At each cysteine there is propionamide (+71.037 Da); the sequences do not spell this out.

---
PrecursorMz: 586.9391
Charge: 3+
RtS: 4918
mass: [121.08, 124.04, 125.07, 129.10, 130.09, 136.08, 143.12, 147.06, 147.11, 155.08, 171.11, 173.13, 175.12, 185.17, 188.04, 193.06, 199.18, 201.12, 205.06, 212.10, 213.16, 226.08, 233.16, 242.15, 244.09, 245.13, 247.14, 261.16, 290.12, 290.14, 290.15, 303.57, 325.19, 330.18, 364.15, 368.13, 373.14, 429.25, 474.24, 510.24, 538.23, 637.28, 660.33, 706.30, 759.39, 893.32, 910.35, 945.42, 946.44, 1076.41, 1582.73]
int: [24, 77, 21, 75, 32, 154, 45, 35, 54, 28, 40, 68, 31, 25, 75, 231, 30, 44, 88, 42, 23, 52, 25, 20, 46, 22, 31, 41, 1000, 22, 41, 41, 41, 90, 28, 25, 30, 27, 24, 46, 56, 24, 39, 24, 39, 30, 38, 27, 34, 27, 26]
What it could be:
  GM(ox)YGIENEVFLSLPC (confidence 0.90)
Calculated monoisotopic mass: 1757.8004 Da | Precursor error: -2.8 ppm | Explained intensity: 66% | Backbone bonds with an ion: 6 of 14 | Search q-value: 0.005 | Measured neutral mass: 1757.795 Da | Residues whose order the peaks leave open: G1-M2, G4-I5, E6-E8, V9-L13
Assigned peaks: 136.08 (Y immonium), 143.12 (internal GI-28), 171.11 (internal GI), 173.13 (internal LS-28), 193.06 (y1), 201.12 (internal LS), 205.06 (b2), 226.08 (internal EN-18), 233.16 (internal FL-28), 244.09 (internal EN), 247.14 (internal VF), 261.16 (internal FL), 290.12 (y2), 368.13 (b3), 373.14 (internal ENE), 474.24 (b5-64), 510.24 (a5), 538.23 (b5), 893.32 (b8-17), 910.35 (b8), 945.42 (b9-64)

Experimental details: The sample originates from Bos taurus. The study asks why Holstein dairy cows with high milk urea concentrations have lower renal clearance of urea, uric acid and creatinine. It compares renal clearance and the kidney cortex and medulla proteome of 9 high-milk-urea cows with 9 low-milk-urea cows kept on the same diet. Sample conditions: strain: German Holstein; material: kidney cortex and medulla; medium: total mixed ration, 15% crude protein. The digest was prepared with trypsin. Instrument = Q Exactive HF.